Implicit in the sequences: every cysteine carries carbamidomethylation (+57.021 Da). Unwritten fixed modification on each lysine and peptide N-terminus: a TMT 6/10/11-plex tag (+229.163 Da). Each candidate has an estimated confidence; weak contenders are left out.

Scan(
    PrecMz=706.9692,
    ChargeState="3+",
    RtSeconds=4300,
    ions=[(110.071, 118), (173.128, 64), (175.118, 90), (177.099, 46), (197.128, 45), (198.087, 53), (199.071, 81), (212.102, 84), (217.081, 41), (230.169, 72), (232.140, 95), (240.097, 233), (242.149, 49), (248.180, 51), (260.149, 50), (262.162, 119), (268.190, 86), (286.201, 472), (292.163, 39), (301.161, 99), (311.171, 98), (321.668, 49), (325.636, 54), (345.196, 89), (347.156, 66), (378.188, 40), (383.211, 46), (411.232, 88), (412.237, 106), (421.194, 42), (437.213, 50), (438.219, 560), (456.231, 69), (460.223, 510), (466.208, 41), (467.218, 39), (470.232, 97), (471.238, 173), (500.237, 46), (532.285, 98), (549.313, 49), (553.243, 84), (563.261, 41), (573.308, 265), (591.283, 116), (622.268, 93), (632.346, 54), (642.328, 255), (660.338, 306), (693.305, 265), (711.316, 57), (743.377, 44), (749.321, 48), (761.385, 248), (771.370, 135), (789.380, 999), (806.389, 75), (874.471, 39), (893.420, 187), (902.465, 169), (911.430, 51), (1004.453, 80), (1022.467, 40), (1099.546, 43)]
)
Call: DDISEIQSLAS[+79.9663]DHS[+79.9663]GR
Chance of being right: 80%
Other possibilities: DDISEIQS[+79.9663]LASDHS[+79.9663]GR, 15%
Protein match: Tight junction protein 1 (TJP1, Q07157) | Organism: Homo sapiens | Measured neutral mass: 2117.886 Da
Peak annotations, taking the likeliest candidate:
mz,ion
175.12,y1
232.14,y2
345.20,b1
460.22,b2
573.31,b3
660.34,b4
789.38,b5
902.47,b6
301.16,y3-H3PO4
438.22,y4-H3PO4
553.24,y5-H3PO4
642.33,b4-H2O
771.37,b5-H2O
1099.55,b8-H2O
632.35,a4
761.39,a5
874.47,a6
199.07,int SE-H2O
217.08,int SE
242.15,int IQ
110.07,Imm-H
230.17,cleaved tag

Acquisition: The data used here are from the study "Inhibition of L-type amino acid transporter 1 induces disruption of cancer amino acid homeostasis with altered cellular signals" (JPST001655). Source species: Homo sapiens. The sample: material: biliary tract cancer cells; strain: KKU-100; time: 15 min; extract: Fe(III)-IMAC phosphopeptide enrichment. The proteins were cleaved with trypsin. Acquisition instrument: Q Exactive.